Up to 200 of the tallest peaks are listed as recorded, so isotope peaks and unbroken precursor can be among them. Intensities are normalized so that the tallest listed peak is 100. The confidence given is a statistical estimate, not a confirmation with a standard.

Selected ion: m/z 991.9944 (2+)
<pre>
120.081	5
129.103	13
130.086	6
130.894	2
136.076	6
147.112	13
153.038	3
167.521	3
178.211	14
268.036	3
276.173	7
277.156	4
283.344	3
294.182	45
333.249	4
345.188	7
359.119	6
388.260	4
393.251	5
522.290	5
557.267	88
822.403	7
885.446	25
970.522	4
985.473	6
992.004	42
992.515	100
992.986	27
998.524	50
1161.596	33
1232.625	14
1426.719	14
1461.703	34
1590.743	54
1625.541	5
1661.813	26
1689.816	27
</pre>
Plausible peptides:
  TSRPN(+0.98)TNILYANDEVFK - confident, 99%
Molecular formula: C87H135N23O30; Monoisotopic mass: 1981.9745 Da; Precursor error: -0.1 ppm; Intensity explained: 76%; Source protein: transketolase (LOC113499721, A0A7E5W6G7); Taxon: Trichoplusia ni; Measured neutral mass: 1981.974 Da
Peaks accounted for:
120.081,imm(F)
129.103,y1-H2O
130.086,y1-NH3
136.076,imm(Y)
147.112,y1
276.173,y2-H2O
277.156,y2-NH3
294.182,y2
345.188,b3
359.119,NDE internal
393.251,y3
522.290,y4
557.267,b5
822.403,y7
885.446,b8
985.473,y8
992.004,p²⁺
998.524,b9
1161.596,b10
1232.625,b11
1426.719,y12
1461.703,b13
1590.743,b14
1661.813,a15
1689.816,b15

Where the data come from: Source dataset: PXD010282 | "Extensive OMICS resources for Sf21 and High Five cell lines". Organisms in this study: Spodoptera frugiperda and Trichoplusia ni. Experimental condition: strain: High Five; material: cells; extract: tryptic peptides, high pH reversed-phase prefractionated; method: MaxQuant Andromeda peak list, HCD FTMS. Protease for the digest: trypsin. These are deconvoluted peaks, so an ion of higher charge, the precursor included, can appear at its 1+ m/z.